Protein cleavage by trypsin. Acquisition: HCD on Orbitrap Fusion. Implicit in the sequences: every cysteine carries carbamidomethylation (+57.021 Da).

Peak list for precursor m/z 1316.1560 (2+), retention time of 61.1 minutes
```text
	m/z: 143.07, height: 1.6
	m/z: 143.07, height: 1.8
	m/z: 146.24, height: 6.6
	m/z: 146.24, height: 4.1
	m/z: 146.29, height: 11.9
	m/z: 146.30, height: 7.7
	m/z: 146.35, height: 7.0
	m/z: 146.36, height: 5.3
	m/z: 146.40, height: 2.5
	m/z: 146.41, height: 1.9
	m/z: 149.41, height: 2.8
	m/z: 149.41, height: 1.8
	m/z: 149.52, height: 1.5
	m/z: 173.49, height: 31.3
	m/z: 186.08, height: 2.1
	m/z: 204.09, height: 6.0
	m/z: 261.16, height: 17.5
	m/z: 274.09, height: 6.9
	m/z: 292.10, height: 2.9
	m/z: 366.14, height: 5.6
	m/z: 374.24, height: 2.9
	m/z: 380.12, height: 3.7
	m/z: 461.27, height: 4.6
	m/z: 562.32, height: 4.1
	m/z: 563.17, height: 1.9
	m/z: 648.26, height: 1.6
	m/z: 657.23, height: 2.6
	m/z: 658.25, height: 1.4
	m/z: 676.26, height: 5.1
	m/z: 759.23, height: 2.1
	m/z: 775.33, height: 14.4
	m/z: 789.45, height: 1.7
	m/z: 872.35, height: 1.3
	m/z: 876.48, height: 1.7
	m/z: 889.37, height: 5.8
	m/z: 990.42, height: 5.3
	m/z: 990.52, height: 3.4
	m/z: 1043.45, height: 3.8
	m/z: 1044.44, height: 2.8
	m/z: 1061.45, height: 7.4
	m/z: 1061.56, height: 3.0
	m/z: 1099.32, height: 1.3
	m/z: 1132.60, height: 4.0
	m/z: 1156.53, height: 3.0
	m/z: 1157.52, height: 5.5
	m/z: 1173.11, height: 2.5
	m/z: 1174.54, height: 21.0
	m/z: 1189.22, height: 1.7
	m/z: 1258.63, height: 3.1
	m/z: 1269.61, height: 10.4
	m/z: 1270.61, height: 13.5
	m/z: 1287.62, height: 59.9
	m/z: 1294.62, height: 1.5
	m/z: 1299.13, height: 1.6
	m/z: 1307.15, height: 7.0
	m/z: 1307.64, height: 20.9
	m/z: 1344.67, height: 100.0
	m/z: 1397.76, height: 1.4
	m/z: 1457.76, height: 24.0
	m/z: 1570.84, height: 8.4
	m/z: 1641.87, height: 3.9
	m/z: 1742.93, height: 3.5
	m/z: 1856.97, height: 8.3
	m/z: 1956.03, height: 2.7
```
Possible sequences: {"N[+0.9840]GDSGMLVNTALLPDAANSNITSIGGK": "fairly confident, 90%"}
Modified residues: deamidation on N1
Elemental formula: C109H183N31O42S
Precursor error: +4.4 ppm
Explained intensity: 75%
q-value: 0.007
Residues the ladder does not order: G2-M6, P14-D15, N20-I21, G25-K27
Annotated peaks:
ion	m/z
y3	261.16
y4	374.24
y5	461.27
y6	562.32
b6	563.17
a7	648.26
b7-H2O	658.25
b7	676.26
b8	775.33
y8	789.45
b9-NH3	872.35
y9	876.48
b9	889.37
b10	990.42
y10	990.52
b11-H2O	1043.45
b11-NH3	1044.44
b11	1061.45
y11	1061.56
y12	1132.60
b12-H2O	1156.53
b12-NH3	1157.52
b12	1174.54
y26^2	1258.63
b13-H2O	1269.61
b13-NH3	1270.61
b13	1287.62
p-H2O^2	1307.15
p-NH3^2	1307.64
y14	1344.67
y15	1457.76
y16	1570.84
y17	1641.87
y18	1742.93
y19	1856.97
y20	1956.03